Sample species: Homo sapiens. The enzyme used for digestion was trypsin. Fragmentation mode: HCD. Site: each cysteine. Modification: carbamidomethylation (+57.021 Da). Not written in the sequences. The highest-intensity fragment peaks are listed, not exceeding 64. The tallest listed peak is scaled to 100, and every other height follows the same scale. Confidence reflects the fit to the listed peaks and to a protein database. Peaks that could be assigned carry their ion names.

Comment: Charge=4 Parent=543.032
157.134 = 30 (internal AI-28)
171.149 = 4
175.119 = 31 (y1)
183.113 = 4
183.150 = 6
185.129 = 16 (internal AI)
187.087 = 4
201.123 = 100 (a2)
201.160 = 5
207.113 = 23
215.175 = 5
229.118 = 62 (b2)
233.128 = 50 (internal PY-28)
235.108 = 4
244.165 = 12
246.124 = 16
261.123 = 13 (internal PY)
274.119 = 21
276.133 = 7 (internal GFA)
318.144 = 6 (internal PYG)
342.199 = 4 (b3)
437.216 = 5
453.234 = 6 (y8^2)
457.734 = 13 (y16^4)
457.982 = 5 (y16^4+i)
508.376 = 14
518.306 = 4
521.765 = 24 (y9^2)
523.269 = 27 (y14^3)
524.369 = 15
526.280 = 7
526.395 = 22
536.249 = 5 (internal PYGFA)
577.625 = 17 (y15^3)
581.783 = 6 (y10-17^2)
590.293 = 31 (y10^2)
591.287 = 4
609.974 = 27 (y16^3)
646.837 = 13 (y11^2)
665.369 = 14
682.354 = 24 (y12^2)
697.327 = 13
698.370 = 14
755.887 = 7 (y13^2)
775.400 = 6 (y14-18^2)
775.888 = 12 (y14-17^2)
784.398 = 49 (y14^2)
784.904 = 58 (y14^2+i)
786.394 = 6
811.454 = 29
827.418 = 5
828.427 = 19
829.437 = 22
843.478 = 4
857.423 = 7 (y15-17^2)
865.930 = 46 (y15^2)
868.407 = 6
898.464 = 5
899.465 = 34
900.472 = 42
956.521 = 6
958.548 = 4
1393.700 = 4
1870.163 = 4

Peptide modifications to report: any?
No, there is none to report.

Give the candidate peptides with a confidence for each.
DLLPYGFAIHHAGMTRVDR [confident]